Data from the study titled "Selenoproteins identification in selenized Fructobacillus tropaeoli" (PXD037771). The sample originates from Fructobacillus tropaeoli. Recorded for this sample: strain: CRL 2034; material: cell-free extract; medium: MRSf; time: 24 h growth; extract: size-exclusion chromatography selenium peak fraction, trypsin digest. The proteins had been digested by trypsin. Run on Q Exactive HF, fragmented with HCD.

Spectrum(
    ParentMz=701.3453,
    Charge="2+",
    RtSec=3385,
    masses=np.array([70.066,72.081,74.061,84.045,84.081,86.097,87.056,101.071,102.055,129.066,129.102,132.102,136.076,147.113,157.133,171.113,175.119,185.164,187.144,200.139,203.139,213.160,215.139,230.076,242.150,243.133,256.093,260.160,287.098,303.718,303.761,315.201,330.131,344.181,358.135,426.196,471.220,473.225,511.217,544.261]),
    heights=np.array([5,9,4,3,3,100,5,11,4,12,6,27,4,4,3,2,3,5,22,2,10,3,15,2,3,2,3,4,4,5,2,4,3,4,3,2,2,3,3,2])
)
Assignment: TLEEAQAGDNIGAL
Confidence: high
Elemental formula: C58H96N16O24; Matched intensity: 78%; Bonds covered: 7 of 13; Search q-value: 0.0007; Protein's organism: Fructobacillus tropaeoli; Stretches of unproven order: T1-L2, Q6-I11
Peak assignments: 132.10 [y1]; 203.14 [y2]; 260.16 [y3]; 215.14 [b2]; 344.18 [b3]; 473.23 [b4]; 544.26 [b5]; 242.15 [y3-H2O]; 74.06 [a1]; 187.14 [a2]; 129.07 [int. AG]; 171.11 [int. IG]; 230.08 [int. DN]; 243.13 [int. LE]; 287.10 [int. GDN]; 330.13 [int. EEA]; 358.14 [int. AGDN]; 84.05 [imm E-H2O]; 86.10 [imm L/I]; 87.06 [imm N]; 101.07 [imm Q]; 102.06 [imm E]